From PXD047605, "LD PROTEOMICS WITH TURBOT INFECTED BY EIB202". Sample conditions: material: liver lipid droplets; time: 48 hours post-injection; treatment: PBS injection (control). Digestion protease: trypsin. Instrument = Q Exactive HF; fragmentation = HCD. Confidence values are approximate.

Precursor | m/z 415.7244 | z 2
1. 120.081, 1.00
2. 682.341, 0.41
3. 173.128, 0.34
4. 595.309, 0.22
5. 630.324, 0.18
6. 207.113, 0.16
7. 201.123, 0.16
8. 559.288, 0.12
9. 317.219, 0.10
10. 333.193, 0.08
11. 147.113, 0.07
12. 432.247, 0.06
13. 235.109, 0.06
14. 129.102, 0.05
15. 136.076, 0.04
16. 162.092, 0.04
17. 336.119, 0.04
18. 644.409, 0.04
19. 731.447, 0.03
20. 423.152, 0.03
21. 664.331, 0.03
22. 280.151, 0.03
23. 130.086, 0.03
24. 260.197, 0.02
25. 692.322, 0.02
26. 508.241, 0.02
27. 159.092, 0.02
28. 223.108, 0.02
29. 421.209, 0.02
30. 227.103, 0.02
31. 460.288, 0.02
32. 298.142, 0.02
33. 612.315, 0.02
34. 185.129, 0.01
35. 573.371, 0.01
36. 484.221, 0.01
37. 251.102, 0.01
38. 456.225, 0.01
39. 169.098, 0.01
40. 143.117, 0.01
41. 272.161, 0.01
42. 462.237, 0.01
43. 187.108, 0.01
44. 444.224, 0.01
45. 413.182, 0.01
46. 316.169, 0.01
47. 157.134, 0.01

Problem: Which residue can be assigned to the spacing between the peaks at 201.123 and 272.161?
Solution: Spacing 71.038 -> alanine (A), residue mass 71.037.

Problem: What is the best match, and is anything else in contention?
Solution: SLAPEWK 99%

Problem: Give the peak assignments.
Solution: 129.102 y1-H2O+, 130.086 y1-NH3+, 147.113 y1+, 159.092 imm(W), 173.128 a2+, 201.123 b2+, 272.161 b3+, 280.151 y4++, 298.142 internal APE, 316.169 y2-NH3+, 333.193 y2+, 413.182 internal PEW, 444.224 y3-H2O+, 462.237 y3+, 484.221 internal APEW, 559.288 y4+, 612.315 y5-H2O+, 630.324 y5+

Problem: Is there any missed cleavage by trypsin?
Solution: It has none.

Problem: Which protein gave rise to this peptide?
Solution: Protein disulfide-isomerase A6 (F2P81_024276, A0A6A4RMA7), residues 176 to 182 (other genes whose proteins hold it: 1).

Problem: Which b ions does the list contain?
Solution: b2 and b3.